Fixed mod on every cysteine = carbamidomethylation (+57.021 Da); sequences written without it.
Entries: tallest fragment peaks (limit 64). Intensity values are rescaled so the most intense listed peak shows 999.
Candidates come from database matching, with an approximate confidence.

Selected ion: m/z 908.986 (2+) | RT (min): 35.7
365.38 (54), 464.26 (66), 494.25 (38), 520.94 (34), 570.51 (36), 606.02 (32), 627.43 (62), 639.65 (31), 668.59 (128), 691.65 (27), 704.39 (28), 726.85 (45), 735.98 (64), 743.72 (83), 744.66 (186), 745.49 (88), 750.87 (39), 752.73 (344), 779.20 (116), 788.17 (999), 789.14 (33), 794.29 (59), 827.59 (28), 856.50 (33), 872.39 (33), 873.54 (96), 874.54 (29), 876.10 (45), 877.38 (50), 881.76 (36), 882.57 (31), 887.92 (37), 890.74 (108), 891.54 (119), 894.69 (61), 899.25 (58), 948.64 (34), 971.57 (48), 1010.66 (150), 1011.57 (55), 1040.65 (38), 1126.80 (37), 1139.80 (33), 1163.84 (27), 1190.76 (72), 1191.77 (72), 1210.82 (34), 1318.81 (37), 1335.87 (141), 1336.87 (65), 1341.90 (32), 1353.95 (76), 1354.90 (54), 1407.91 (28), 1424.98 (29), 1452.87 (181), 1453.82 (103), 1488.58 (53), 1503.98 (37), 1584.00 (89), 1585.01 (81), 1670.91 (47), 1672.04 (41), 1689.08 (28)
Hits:
1) LEAPAPIDRNIYVMSK (0.99)
Mods: none
Backbone bonds with an ion: 9 of 15
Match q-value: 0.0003
Source protein: Glutamine synthetase (glnA, P12425)
Protein's organism: Bacillus subtilis
Neutral mass: 1815.957 Da
Assignments: 365.38 y3+ | 627.43 y5+ | 1010.66 y8+ | 1335.87 y11+ | 668.59 y11++ | 1503.98 y13+ | 752.73 y13++ | 788.17 y14++ | 1190.76 b11+ | 1353.95 b12+ | 1452.87 b13+ | 1584.00 b14+ | 1670.91 b15+ | 1318.81 y11-NH3+ | 743.72 y13-H2O++ | 779.20 y14-H2O++ | 1424.98 a13+ | 1011.57 y8+ isotope | 1354.90 b12+ isotope | 1453.82 b13+ isotope | 1585.01 b14+ isotope | 1672.04 b15+ isotope

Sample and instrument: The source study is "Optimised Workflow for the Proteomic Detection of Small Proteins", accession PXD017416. This one is from Bacillus subtilis subsp. subtilis str. 168. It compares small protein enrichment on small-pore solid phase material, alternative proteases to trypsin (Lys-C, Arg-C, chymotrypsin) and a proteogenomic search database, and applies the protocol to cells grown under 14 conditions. Sample conditions: strain: 168 trp+; material: cells (intracellular proteins); extract: Lys-C digest; method: LTQ Orbitrap Elite, CID. The protein sample was treated with trypsin for digestion. The fragmentation method was CID. Fragments were measured at unit resolution, so match them within 0.5 m/z.